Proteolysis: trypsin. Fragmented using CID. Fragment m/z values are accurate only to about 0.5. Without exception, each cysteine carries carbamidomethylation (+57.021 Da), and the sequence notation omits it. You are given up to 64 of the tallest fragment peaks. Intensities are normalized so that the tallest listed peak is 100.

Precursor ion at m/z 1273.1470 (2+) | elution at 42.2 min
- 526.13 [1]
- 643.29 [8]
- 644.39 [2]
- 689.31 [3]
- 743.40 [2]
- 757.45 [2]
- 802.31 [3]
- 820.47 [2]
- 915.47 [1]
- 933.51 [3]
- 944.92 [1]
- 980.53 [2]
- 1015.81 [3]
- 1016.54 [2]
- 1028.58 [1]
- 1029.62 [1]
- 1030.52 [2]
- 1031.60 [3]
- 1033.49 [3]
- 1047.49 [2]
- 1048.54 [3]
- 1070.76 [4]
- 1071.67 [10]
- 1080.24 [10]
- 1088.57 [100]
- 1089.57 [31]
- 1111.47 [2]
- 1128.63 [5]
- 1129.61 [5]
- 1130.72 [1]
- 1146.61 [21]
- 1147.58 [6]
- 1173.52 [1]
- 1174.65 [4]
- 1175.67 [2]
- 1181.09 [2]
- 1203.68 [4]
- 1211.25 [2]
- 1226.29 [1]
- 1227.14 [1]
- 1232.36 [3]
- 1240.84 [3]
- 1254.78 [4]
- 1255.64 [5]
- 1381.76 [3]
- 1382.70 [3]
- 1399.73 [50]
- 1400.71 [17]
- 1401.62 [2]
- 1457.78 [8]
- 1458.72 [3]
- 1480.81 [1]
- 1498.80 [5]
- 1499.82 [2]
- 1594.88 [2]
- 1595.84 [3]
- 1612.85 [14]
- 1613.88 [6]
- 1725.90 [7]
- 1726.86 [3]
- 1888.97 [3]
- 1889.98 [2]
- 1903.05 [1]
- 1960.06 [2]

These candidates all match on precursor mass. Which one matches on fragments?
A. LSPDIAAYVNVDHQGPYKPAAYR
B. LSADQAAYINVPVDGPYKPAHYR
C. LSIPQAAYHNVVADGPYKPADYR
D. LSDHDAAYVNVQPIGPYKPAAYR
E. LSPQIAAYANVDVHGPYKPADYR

(B)
Per candidate, the matched b and y ions number 4 for A, 21 for B, 3 for C, 4 for D and 6 for E.

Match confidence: secure
Peak labels: 1088.57: y9 | 1399.73: y12 | 1089.57: y9 iso1 | 1146.61: b11 | 1400.71: y12 iso1 | 1612.85: y14 | 1080.24: y19²⁺ | 1457.78: b14 | 643.29: y5 | 1725.90: y15 | 1147.58: b11 iso1 | 1613.88: y14 iso1 | 1129.61: b11-NH3 | 1498.80: y13 | 1128.63: b11-H2O | 1203.68: y10 | 1458.72: b14 iso1 | 1381.76: y12-H2O | 933.51: b9 | 1726.86: y15 iso1 | 1031.60: y8 | 1888.97: y16 | 802.31: b8-H2O | 1595.84: y14-NH3 | 1047.49: b10 | 820.47: b8 | 1030.52: b10-NH3 | 1499.82: y13 iso1 | 644.39: y5 iso1 | 1889.98: y16 iso1 | 1130.72: b11-NH3 iso1 | 1480.81: y13-H2O | 915.47: b9-H2O | 1903.05: b18